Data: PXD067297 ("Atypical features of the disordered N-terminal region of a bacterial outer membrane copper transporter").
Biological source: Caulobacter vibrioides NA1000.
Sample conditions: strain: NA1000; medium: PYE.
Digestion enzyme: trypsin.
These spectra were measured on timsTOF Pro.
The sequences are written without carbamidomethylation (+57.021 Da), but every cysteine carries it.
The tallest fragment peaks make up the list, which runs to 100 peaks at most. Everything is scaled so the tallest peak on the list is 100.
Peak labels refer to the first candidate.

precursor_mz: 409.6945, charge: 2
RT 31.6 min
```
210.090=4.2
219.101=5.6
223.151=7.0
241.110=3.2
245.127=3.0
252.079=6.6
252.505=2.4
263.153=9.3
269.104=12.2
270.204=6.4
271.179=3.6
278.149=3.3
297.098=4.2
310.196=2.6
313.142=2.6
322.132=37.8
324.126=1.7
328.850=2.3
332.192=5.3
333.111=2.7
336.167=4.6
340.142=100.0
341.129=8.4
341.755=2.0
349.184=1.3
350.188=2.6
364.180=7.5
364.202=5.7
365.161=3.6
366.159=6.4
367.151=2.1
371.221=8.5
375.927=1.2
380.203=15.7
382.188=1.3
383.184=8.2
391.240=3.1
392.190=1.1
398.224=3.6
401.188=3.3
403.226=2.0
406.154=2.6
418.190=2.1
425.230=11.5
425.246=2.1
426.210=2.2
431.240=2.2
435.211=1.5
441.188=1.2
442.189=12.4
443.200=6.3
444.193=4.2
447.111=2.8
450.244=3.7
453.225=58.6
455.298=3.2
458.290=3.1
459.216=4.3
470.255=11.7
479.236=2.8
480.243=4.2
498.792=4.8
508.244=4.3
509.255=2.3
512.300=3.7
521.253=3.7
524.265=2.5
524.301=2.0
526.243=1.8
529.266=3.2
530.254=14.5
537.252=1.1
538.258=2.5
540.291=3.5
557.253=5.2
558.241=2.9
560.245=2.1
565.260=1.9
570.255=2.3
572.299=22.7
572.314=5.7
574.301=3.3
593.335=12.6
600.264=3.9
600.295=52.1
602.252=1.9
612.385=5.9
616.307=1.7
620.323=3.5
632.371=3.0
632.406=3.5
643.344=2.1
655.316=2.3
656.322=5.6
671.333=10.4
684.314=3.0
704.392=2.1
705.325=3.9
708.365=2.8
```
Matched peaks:
y2	219.101
internal MH-CO	241.110
internal MH	269.104
b3-H2O	322.132
b6++	336.167
b3	340.142
internal MHL	382.188
precursor-NH3++	401.188
a4	425.230
b4-H2O	435.211
b4	453.225
a5	572.299
b5	600.295
y5	616.307
b6	671.333
Assignment: AMHLFAE
Confidence: 0.85
Mods: none | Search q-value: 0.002 | Measured neutral mass: 817.374 Da | Specificity: one end was not made by the enzyme